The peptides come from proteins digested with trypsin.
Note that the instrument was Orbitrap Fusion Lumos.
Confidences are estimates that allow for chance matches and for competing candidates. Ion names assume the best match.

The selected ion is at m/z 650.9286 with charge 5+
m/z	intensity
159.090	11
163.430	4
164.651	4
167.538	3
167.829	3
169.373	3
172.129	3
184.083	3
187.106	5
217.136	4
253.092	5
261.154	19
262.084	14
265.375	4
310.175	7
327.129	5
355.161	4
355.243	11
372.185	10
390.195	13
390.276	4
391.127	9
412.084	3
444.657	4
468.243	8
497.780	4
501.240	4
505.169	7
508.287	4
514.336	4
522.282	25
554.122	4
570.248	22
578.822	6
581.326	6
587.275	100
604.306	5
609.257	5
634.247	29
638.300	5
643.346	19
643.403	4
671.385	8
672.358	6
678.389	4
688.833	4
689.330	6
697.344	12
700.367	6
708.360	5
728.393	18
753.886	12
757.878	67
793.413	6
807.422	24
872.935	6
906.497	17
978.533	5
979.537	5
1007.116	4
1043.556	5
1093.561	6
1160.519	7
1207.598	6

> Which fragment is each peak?
310.18 → y2
468.24 → y4
581.33 → y5
728.39 → y6
978.53 → y8
1093.56 → y9
1207.60 → y10
604.31 → y10++
697.34 → y11++
753.89 → y12++
355.24 → b3
678.39 → b6
906.50 → b8
1043.56 → b9
522.28 → b9++
578.82 → b10++
643.35 → b11++
700.37 → b13++
757.88 → b14++
872.94 → b16++
688.83 → y11-NH3++
253.09 → int DH
159.09 → imm(W)
689.33 → y11-NH3++ isotope
979.54 → y8 isotope

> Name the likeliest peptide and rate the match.
VVRPPEEVHIEGGDVMLWNDHIFIGTYK, probability 99%

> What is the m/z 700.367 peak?
That's b13++ at m/z 700.367, in other words the first 13 residues (VVRPPEEVHIEGG), charge 2+.

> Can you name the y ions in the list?
y2, y4, y5, y6, y8, y9, y10, y11 and y12.